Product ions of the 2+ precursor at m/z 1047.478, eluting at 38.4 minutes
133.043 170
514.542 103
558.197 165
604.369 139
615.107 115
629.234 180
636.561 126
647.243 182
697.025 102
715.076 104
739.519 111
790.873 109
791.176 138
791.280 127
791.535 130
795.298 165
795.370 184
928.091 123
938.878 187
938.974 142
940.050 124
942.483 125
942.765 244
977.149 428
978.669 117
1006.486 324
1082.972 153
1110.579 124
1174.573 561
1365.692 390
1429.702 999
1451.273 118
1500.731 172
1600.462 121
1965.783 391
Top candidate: STC[+57.0215]SSAAPSAPAPAM[+15.9949]TISENK, probability 60%
Precursor neutral mass: 2092.941 Da
Fragment matches: 133.04 immonium C(cam) | 647.24 b7-H2O | 942.48 y9-CH4SO | 1006.49 y9 | 1110.58 y11-CH4SO | 1174.57 y11 | 1365.69 y14-CH4SO | 1429.70 y14 | 1500.73 y15

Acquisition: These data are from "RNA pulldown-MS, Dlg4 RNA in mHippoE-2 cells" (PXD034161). Sample organism: Mus musculus. Sample details: strain: mHippoE-2; material: hippocampal cell line lysate; extract: RNA pulldown, streptavidin-agarose, biotin elution. enzyme=trypsin. Acquisition instrument: Q Exactive HF.